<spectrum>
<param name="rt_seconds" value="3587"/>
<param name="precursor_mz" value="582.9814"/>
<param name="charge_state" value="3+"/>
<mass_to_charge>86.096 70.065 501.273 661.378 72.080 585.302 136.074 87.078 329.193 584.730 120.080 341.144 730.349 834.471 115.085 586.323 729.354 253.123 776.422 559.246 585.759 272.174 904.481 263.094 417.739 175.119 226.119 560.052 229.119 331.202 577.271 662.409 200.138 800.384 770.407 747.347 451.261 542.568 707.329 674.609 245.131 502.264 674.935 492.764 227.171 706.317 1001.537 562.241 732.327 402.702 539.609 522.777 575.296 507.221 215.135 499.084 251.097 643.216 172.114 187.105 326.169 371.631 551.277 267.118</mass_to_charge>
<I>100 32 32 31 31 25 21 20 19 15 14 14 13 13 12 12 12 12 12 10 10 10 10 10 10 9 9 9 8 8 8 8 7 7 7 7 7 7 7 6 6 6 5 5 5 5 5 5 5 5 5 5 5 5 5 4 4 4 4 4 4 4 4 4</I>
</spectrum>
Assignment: IPPEVLNALAGIDDPGR
Chance of being right: 90%
Modifications: none; Precursor error: -5.0 ppm; Matched intensity: 33%; Cleavages seen: 7 of 16; Species: Methylotuvimicrobium alcaliphilum; Precursor neutral mass: 1745.922 Da
Interpreted peaks: 86.096 L/I immonium, 70.065 P immonium, 72.080 V immonium, 329.193 y3, 834.471 b8, 729.354 y7, 559.246 y5, 175.119 y1, 800.384 y8, 492.764 y10^2, 326.169 int. PEV

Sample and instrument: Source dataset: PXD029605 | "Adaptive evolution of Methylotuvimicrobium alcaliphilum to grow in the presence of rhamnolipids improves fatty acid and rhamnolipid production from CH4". Sample: Methylotuvimicrobium alcaliphilum 20Z. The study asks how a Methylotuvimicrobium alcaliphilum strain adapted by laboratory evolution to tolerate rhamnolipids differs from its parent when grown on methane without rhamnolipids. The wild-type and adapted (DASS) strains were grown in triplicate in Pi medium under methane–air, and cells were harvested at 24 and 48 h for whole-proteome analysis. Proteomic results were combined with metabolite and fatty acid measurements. Sample details: material: cells; medium: Pi medium with methane. Digestion: trypsin. The spectra were recorded on 6550 iFunnel Q-TOF LC/MS.